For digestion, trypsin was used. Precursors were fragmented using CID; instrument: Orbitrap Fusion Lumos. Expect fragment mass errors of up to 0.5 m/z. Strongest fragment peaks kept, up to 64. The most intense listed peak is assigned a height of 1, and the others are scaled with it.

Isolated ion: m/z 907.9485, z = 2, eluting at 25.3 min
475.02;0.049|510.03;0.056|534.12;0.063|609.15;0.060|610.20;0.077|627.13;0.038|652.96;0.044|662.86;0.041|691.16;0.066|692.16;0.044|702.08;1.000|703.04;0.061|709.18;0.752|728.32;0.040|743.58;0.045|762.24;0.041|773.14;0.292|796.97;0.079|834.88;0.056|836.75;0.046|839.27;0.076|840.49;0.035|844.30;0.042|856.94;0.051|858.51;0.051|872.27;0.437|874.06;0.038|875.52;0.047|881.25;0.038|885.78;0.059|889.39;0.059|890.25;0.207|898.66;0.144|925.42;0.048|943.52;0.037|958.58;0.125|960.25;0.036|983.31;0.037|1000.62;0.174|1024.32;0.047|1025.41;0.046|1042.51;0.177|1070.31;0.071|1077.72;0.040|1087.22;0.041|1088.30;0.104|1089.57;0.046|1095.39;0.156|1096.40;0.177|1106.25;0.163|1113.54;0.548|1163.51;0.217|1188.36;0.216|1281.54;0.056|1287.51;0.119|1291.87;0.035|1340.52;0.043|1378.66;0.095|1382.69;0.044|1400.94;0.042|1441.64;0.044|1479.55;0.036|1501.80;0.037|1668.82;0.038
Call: GANATLVTENAAPATGNDK
Probability: 99%
PTMs: none; Molecular formula: C74H123N23O30; Error: +1.0 ppm; Share of listed intensity explained: 50%; Backbone bonds with an ion: 9 of 18; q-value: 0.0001; Order taken from the database: G1-A4, T5-L6, P13-A14, T15-K19
Ion assignments: [(534.12, "y(5)"), (702.08, "y(7)"), (773.14, "y(8)"), (844.30, "y(9)"), (958.58, "y(10)"), (1188.36, "y(12)"), (1287.51, "y(13)"), (1501.80, "y(15)"), (627.13, "b(7)"), (728.32, "b(8)"), (1042.51, "b(11)"), (1113.54, "b(12)"), (1281.54, "b(14)"), (1070.31, "y(11)-NH3"), (510.03, "b(6)-H2O"), (609.15, "b(7)-H2O"), (610.20, "b(7)-NH3"), (839.27, "b(9)-H2O"), (1024.32, "b(11)-H2O"), (1095.39, "b(12)-H2O"), (1096.40, "b(12)-NH3"), (898.66, "p-H2O(2+)"), (703.04, "y(7) isotope")]